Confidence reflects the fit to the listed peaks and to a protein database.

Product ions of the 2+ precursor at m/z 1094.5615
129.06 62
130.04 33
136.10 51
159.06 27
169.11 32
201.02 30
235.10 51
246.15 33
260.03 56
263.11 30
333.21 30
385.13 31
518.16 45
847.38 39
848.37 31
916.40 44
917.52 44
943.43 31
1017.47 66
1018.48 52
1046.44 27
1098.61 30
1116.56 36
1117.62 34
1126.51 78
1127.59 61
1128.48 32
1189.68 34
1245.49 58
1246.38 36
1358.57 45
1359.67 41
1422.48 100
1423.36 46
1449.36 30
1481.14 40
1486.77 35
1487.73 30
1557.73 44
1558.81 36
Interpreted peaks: y(2) = 246.15, y(10) = 916.40, y(11) = 1017.47, y(12) = 1116.56, y(13) = 1245.49, y(14) = 1358.57, y(15) = 1486.77, y(16) = 1557.73, b(2) = 260.03, b(4) = 518.16, b(8) = 943.43, y(12)-H2O = 1098.61, y(11) isotope = 1018.48, y(13) isotope = 1246.38, y(14) isotope = 1359.67, y(15) isotope = 1487.73, y(16) isotope = 1558.81
Peptide matches: {"MQEEIAQLEVTGESGAGLVKV": "99%"}
Mods: none; Calculated monoisotopic mass: 2187.1093 Da; Matched intensity: 42%; Cleavages seen: 10 of 20; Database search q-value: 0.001; Measured neutral mass: 2187.108 Da

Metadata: The protease used was trypsin. Fragmentation was carried out by HCD, with Orbitrap Fusion as the instrument. Expect fragment mass errors of up to 0.5 m/z.